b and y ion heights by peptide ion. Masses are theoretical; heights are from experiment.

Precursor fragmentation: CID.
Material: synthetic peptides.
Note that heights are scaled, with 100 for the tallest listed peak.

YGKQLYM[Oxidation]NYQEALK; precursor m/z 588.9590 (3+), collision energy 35
(166.121,2) (y3^2)
(175.097,3) (b3^2)
(221.092,3) (b2)
(230.642,10) (y4^2)
(260.197,25) (y2)
(294.671,5) (y5^2)
(331.234,22) (y3)
(349.187,10) (b3)
(376.203,11) (y6^2)
(377.200,17) (b6^2)
(433.224,13) (y7^2)
(450.718,22) (b7^2)
(460.277,41) (y4)
(477.246,22) (b4)
(506.742,100) (y8^2)
(507.739,46) (b8^2)
(644.816,19) (y10^2)
(653.300,14) (b10^2)
(708.845,22) (y11^2)
(717.822,16) (b11^2)
(751.398,67) (y6)
(753.393,49) (b6)
(772.893,60) (y12^2)
(801.403,89) (y13^2)
(809.882,24) (b13^2)
(865.441,78) (y7)
(900.428,13) (b7)
(1012.477,27) (y8)
(1014.471,11) (b8)
(1175.540,2) (y9)
(1177.535,3) (b9)

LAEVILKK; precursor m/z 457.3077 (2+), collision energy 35
(147.113,8) (y1)
(185.128,39) (b2)
(275.208,8) (y2)
(300.726,4) (y5^2)
(314.171,20) (b3)
(365.247,23) (y6^2)
(384.255,2) (b7^2)
(388.292,17) (y3)
(400.766,41) (y7^2)
(413.239,17) (b4)
(501.376,36) (y4)
(526.324,17) (b5)
(600.444,43) (y5)
(639.408,16) (b6)
(729.487,100) (y6)
(767.503,5) (b7)
(800.524,26) (y7)

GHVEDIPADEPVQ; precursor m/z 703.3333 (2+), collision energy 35
(246.145,2) (y2)
(343.198,15) (y3)
(374.685,6) (b7^2)
(472.240,5) (y4)
(538.226,4) (b5)
(580.765,4) (b11^2)
(587.267,3) (y5)
(630.299,17) (b12^2)
(651.310,90) (b6)
(658.304,3) (y6)
(674.823,2) (y12^2)
(748.362,2) (b7)
(755.357,100) (y7)
(819.400,5) (b8)
(868.441,2) (y8)
(934.427,10) (b9)
(1063.469,35) (b10)
(1112.511,1) (y10)
(1160.522,2) (b11)
(1259.590,20) (b12)

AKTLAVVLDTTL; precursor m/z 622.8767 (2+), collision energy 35
(233.150,10) (y2)
(414.271,10) (b4)
(449.224,10) (y4)
(485.308,14) (b5)
(557.329,10) (b11^2)
(562.308,33) (y5)
(584.377,100) (b6)
(661.377,76) (y6)
(683.445,52) (b7)
(760.445,14) (y7)
(796.529,33) (b8)
(831.482,10) (y8)
(911.556,10) (b9)
(1012.604,14) (b10)

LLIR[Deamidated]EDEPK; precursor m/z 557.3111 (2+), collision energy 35
(227.175,36) (b2)
(244.166,25) (y2)
(340.259,11) (b3)
(373.208,9) (y3)
(435.732,12) (b7^2)
(444.227,100) (y7^2)
(488.235,12) (y4)
(497.345,8) (b4)
(500.769,8) (y8^2)
(617.278,41) (y5)
(626.387,3) (b5)
(741.414,9) (b6)
(774.363,41) (y6)
(870.457,44) (b7)
(887.447,67) (y7)
(967.509,1) (b8)
(1000.531,2) (y8)

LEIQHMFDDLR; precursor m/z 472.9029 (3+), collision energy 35
(243.134,15) (b2)
(288.203,22) (y2)
(311.171,1) (b5^2)
(398.687,1) (y6^2)
(403.230,1) (y3)
(450.226,2) (b7^2)
(507.739,1) (b8^2)
(518.257,3) (y4)
(531.245,3) (y8^2)
(565.253,11) (b9^2)
(587.787,100) (y9^2)
(621.336,2) (b5)
(652.309,23) (y10^2)
(665.325,5) (y5)
(796.366,2) (y6)
(933.425,2) (y7)

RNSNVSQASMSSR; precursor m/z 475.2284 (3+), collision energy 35
(175.119,12) (y1)
(262.151,41) (y2)
(284.131,6) (y5^2)
(286.151,9) (b5^2)
(319.650,9) (y6^2)
(329.667,22) (b6^2)
(349.183,31) (y3)
(358.183,6) (b3)
(383.679,22) (y7^2)
(393.696,22) (b7^2)
(427.195,22) (y8^2)
(429.215,100) (b8^2)
(472.226,3) (b4)
(480.223,25) (y4)
(533.751,9) (y10^2)
(538.251,16) (b10^2)
(567.255,62) (y5)
(571.295,44) (b5)
(577.267,3) (y11^2)
(581.767,59) (b11^2)
(625.283,16) (b12^2)
(634.288,9) (y12^2)
(638.293,72) (y6)
(658.327,12) (b6)
(766.351,9) (y7)
(786.385,12) (b7)
(853.383,6) (y8)